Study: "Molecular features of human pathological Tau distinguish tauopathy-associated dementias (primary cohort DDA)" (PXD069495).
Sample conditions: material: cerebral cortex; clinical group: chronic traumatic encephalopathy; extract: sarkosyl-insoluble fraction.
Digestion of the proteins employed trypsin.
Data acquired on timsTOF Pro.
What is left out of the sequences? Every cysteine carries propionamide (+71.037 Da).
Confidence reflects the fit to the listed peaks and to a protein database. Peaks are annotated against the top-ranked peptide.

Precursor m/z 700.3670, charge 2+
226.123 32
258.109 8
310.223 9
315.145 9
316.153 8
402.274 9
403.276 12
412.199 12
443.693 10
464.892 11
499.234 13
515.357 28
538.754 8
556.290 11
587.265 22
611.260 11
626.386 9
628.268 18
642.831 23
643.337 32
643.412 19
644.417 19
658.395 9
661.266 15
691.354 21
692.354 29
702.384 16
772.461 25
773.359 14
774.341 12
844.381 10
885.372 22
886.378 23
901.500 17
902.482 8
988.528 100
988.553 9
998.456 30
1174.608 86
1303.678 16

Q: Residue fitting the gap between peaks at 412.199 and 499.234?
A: The difference is 87.035, which corresponds to serine (S), residue mass 87.032.

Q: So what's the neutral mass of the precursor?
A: 1398.719 Da, which is the difference m/z − 1.00728 multiplied by 2.

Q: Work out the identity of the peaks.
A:
402.274  y4
515.357  y5 +L
643.412  y6 +Q
772.461  y7 +E
901.500  y8 +E
988.528  y9 +S
1174.608  y10 +W
226.123  b2 +PQ
412.199  b3 +W
499.234  b4 +S
628.268  b5 +E
885.372  b7 +EQ
998.456  b8 +L
626.386  y6-NH3
642.831  y11-H2O 2+
643.337  y11-NH3 2+
691.354  prec-H2O 2+
258.109  int(EQ)
315.145  int(QW)
886.378  b7 isotope

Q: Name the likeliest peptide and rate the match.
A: PQWSEEQLIAAK, 0.99

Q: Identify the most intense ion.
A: Ion y9 is the peak at m/z 988.528: the last 9 residues (SEEQLIAAK), charge 1+.